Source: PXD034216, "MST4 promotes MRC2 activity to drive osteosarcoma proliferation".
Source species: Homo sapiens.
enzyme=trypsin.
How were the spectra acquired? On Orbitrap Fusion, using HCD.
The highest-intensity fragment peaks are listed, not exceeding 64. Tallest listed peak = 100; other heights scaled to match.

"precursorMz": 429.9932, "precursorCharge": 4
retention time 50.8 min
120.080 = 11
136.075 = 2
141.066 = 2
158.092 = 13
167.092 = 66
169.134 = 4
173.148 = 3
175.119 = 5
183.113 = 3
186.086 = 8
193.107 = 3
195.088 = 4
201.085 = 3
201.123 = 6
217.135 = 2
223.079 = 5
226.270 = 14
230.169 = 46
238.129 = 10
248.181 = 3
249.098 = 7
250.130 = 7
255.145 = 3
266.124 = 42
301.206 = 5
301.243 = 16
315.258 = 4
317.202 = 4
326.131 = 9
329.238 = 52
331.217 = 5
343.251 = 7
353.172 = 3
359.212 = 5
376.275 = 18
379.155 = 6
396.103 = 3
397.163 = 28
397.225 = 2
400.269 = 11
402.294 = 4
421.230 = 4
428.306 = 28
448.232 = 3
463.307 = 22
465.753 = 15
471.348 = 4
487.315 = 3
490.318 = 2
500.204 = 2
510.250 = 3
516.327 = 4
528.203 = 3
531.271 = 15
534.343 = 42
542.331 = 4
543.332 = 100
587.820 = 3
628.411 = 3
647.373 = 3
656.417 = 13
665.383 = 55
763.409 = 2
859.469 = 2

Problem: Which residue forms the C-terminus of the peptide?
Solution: Lysine, K.

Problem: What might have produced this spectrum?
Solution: (tmt)-VVDLMAH(cam)MASK(tmt) (high, 90%)

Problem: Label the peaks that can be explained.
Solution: 376.275 = y1 +K(tmt) | 463.307 = y2 +S | 534.343 = y3 +A | 665.383 = y4 +M | 859.469 = y5 +H(cam) | 465.753 = y6 2+ +A | 531.271 = y7 2+ +M | 587.820 = y8 2+ +L | 329.238 = b1 +(tmt)-V | 428.306 = b2 +V | 543.332 = b3 +D | 656.417 = b4 +L | 647.373 = y4-H2O | 421.230 = y5-H2O 2+ | 301.243 = a1 | 238.129 = internal AH(cam)-CO | 266.124 = internal AH(cam) | 397.163 = internal MAH(cam) | 510.250 = internal LMAH(cam) | 528.203 = internal MAH(cam)M | 230.169 = cleaved tag

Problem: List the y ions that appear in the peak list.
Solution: y1, y2, y3, y4, y5, y6, y7 and y8.